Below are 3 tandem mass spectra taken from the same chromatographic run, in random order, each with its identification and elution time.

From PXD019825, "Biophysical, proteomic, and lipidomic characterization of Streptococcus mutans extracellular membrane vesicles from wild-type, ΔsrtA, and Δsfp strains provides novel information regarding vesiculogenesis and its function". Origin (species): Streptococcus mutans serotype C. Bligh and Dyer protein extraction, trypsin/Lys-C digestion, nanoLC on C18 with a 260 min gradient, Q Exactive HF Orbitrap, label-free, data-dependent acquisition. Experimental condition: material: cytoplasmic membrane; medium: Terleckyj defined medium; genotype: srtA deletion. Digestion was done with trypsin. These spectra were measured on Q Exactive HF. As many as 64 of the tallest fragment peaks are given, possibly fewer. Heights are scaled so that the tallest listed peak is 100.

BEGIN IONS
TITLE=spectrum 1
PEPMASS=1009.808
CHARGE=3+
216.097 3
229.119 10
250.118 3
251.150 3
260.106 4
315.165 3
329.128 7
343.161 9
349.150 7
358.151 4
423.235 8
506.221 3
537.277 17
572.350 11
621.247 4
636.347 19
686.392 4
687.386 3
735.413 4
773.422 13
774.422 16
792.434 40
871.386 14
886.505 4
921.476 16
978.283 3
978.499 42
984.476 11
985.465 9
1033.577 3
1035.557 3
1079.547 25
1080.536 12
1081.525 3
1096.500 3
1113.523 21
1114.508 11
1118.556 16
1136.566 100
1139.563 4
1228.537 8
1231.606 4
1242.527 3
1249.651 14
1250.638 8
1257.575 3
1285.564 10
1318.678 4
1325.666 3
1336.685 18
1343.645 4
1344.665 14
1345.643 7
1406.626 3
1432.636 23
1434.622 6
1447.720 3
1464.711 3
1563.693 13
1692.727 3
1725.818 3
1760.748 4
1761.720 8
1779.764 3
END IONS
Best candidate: DLNYDIHLEN(deam)GFMQSIGTGEGVVNTFR
Match confidence: 95%
Fragment annotation:
216.097 → internal-QS
229.119 → b2
251.150 → internal-IH
260.106 → internal-MQ
315.165 → a3
343.161 → b3
423.235 → y3
506.221 → b4
537.277 → y4
621.247 → b5
636.347 → y5
735.413 → y6
774.422 → y7-H2O
792.434 → y7
871.386 → b7
921.476 → y8
978.499 → y9
984.476 → b8
1079.547 → y10
1096.500 → b9-NH3
1113.523 → b9
1118.556 → y11-H2O
1136.566 → y11
1228.537 → b10
1249.651 → y12
1257.575 → a11
1285.564 → b11
1318.678 → y13-H2O
1336.685 → y13
1432.636 → b12
1447.720 → y14-NH3
1563.693 → b13
1725.818 → y16-NH3
1760.748 → b15-H2O
1761.720 → b15-NH3
Eluted at 120.4 min

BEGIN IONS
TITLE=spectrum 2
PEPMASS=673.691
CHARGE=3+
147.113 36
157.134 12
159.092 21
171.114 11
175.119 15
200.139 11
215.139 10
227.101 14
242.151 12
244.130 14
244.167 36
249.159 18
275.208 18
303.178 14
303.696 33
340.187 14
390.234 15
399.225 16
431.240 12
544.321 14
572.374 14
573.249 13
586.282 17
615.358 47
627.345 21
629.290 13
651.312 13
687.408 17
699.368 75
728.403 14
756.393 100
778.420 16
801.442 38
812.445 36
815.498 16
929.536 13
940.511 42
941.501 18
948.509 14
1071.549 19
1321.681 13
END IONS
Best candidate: KGSSPELIQMFNN(deam)GLAALK
Match confidence: 98%
Fragment annotation:
147.113 → y1
242.151 → internal-GLA
340.187 → internal-PEL
572.374 → y6
586.282 → b6
687.408 → y7
699.368 → b7
801.442 → y8
812.445 → b8
940.511 → b9
948.509 → y9
1071.549 → b10
Eluted at 97.9 min

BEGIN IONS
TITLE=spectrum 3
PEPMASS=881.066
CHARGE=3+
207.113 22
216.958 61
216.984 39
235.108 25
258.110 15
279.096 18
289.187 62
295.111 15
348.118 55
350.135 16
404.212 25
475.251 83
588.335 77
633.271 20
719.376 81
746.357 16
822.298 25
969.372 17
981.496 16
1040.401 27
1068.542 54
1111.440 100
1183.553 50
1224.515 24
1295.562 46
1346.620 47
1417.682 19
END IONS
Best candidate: YGEEPN(deam)MFAALAYDSVYMIADAAK
Match confidence: 90%
Fragment annotation:
207.113 → internal-AY-CO
235.108 → internal-AY
258.110 → internal-ADA
279.096 → internal-YD
289.187 → y3
295.111 → internal-YM
350.135 → b3
404.212 → y4
475.251 → y5
588.335 → y6
633.271 → internal-PN(deam)MFAA
719.376 → y7
822.298 → b7
969.372 → b8
981.496 → y9
1040.401 → b9
1068.542 → y10
1111.440 → b10
1183.553 → y11
1224.515 → b11
1295.562 → b12
1346.620 → y12
1417.682 → y13
Eluted at 169.2 min